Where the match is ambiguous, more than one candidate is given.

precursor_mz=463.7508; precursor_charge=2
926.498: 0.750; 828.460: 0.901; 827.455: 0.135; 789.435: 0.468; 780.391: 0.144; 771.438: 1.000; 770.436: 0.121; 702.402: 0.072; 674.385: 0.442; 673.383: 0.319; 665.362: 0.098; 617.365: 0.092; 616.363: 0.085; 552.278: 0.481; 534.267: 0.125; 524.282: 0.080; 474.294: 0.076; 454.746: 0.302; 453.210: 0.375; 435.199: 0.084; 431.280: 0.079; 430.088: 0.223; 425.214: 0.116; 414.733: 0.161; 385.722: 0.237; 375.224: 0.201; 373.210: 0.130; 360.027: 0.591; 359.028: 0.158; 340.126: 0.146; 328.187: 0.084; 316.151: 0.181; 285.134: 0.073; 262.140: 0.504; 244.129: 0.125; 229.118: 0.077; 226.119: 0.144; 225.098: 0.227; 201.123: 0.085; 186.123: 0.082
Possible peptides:
- HSDIVLDK (99%)
Modified residues: none | Monoisotopic mass: 925.4869 Da | Error: +0.2 ppm | Share of listed intensity explained: 49% | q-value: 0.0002 | Protein's organism: Saccharomyces cerevisiae | Residues the ladder does not order: none
Assignments: 201.123: internal-DI-28, 225.098: b2, 229.118: internal-DI, 244.129: y2-18, 262.140: y2, 316.151: internal-SDI, 328.187: internal-DIV, 340.126: b3, 375.224: y3, 425.214: a4, 435.199: b4-18, 453.210: b4, 454.746: prec-18^2+, 474.294: y4, 524.282: a5, 534.267: b5-18, 552.278: b5, 665.362: b6, 702.402: y6, 780.391: b7, 789.435: y7, 926.498: prec

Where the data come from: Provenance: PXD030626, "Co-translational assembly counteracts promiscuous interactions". Sample organism: Saccharomyces cerevisiae. Sample conditions: material: affinity pull-down eluate. The protease used was trypsin. Mass spectrometer used: Orbitrap Fusion Lumos. The software merged each recognised isotope cluster into one peak at charge 1.